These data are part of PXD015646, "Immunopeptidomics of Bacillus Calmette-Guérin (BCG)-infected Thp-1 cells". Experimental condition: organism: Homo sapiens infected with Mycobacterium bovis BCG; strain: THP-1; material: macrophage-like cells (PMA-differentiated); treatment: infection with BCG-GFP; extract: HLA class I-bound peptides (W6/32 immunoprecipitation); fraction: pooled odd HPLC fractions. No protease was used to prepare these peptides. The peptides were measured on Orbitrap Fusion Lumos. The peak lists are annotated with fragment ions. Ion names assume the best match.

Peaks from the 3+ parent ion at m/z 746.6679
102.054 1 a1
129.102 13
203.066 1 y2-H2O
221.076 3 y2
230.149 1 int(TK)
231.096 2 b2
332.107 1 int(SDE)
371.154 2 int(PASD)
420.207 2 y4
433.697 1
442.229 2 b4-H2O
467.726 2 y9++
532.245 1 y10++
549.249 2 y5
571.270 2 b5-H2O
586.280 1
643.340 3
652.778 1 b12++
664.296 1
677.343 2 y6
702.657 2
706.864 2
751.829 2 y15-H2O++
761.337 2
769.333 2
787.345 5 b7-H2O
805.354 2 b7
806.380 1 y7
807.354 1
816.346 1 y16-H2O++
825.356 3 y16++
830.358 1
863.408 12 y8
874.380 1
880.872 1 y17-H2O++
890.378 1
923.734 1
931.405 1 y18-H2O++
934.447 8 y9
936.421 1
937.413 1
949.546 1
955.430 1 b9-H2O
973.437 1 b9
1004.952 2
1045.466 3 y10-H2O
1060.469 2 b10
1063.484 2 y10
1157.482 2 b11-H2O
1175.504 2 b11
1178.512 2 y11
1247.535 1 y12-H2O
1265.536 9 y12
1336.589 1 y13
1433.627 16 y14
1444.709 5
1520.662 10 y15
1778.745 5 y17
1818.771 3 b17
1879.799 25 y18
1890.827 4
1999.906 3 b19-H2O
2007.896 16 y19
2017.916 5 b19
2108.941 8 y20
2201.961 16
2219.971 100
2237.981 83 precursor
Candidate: ETKTEESPASDEAGEKEAKSD
Conf.: secure, 99%
PTMs: none | Elemental formula: C89H144N24O43 | Calculated mass: 2236.9819 Da | Intensity explained: 62% | Observed mass: 2236.982 Da | Stretches of unproven order: A18-K19, S20-D21